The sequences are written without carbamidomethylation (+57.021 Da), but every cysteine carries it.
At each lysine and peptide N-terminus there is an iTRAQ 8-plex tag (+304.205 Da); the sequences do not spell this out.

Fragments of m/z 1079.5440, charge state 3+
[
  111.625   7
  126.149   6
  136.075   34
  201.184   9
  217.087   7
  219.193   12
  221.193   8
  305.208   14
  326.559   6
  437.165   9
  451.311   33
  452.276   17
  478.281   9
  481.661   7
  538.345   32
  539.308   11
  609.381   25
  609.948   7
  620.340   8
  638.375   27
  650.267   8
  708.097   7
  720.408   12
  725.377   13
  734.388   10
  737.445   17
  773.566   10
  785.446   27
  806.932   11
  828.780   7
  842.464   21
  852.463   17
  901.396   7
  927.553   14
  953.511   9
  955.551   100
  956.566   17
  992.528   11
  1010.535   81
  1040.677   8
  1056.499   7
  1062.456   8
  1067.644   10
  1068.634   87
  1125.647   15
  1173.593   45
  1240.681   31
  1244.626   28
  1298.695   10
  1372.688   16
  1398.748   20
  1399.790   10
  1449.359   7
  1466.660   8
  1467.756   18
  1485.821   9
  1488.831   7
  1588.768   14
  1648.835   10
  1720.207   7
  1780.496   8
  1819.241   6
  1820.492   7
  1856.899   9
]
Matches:
- FSVFGLIGDGTSYSEGAAYGTDQASK - 99%
PTMs: only the fixed ones
Elemental formula: C130[13C]14H218N34[15N]2O48
Calculated mass: 3235.6135 Da
Precursor error: -1.0 ppm
Source protein: Uncharacterized protein (PTTT1_LOCUS10776, A0A8J9S4S7)
Observed mass: 3235.610 Da
Fragment ions: 136.075 [imm. Y]; 305.208 [whole tag]; 437.165 [internal-YSEG]; 451.311 [y1]; 452.276 [b1]; 538.345 [y2]; 539.308 [b2]; 609.381 [y3]; 638.375 [b3]; 720.408 [y4-17]; 737.445 [y4]; 785.446 [b4]; 842.464 [b5]; 852.463 [y5]; 927.553 [a6]; 953.511 [y6]; 955.551 [b6]; 992.528 [y7-18]; 1010.535 [y7]; 1068.634 [b7]; 1125.647 [b8]; 1173.593 [y8]; 1240.681 [b9]; 1244.626 [y9]; 1372.688 [y11]; 1398.748 [b11]; 1467.756 [b12-18]; 1588.768 [y13]; 1648.835 [b13]

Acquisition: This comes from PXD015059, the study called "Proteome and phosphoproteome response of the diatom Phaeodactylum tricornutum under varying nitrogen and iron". The sample was sourced from Phaeodactylum tricornutum. Recorded for this sample: material: cells. Cleavage enzyme: trypsin. What were the spectra measured on? LTQ Orbitrap Velos.